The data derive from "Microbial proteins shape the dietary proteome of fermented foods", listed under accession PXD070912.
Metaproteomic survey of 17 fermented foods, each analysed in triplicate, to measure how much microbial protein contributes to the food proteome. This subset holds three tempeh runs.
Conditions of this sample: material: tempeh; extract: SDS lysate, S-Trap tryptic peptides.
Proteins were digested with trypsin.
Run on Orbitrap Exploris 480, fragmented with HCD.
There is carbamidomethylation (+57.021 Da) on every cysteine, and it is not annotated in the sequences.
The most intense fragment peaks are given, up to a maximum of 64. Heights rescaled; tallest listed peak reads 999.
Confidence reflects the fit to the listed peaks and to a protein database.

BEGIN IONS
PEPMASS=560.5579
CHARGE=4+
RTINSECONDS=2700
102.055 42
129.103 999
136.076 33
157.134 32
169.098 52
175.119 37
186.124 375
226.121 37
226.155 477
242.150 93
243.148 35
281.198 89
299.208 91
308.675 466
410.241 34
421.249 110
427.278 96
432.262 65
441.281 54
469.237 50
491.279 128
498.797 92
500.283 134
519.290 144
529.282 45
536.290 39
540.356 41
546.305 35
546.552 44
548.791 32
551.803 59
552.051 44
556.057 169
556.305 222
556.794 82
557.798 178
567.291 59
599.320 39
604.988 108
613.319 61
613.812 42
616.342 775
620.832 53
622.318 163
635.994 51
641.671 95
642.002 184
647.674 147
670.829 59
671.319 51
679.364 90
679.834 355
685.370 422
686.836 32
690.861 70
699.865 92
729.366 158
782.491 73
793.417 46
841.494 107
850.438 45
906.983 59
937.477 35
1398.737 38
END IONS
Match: SPWLLGQSVQNIRSGPSVSAR
Estimated confidence: 0.35
Observed mass: 2238.202 Da
Peak assignments: 175.119 y1, 308.675 y6 2+, 432.262 y4, 519.290 y5, 529.282 y15 3+, 556.057 p-H2O 4+, 556.305 p-NH3 4+, 599.320 y6-NH3, 616.342 y6, 793.417 y15 2+